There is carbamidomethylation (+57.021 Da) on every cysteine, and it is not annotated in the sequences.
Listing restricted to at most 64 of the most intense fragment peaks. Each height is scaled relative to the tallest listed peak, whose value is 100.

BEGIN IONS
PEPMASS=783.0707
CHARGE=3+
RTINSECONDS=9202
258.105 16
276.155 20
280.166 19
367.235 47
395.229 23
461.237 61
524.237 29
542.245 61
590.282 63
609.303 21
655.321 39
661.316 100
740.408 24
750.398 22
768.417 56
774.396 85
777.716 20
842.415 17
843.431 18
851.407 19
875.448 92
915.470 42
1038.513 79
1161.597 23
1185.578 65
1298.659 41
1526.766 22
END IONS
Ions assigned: 276.155 [y2], 367.235 [a4], 395.229 [b4], 461.237 [y4], 542.245 [int. PSLED], 590.282 [y5], 661.316 [y6], 774.396 [y7], 875.448 [y8], 1038.513 [y9], 1185.578 [y10], 1298.659 [y11], 1526.766 [y13]
Peptide call: (pyro)-QGLLPSLEDLLFYTIAEGQEK (very high, 99%)
PTMs: cyclisation to pyroglutamate on the N-terminus | Molecular formula: C108H167N23O35 | Theoretical neutral mass: 2346.1995 Da | Precursor error: -3.9 ppm | Share of listed intensity explained: 67% | Backbone bonds with an ion: 11 of 20 | Observed mass: 2346.190 Da | Order not shown by the fragments: Q1-L4, P5-E8, D9-L10, G18-Q19, E20-K21

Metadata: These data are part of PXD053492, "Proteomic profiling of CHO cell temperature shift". The sample material stems from Cricetulus griseus. Recorded for this sample: strain: CHO-K1 (monoclonal antibody producing); material: cells; medium: SFM-II; treatment: 37 °C (no shift). Peptides were generated by digestion with trypsin. The peptide ions were fragmented by HCD; the mass spectrometer was Orbitrap Eclipse.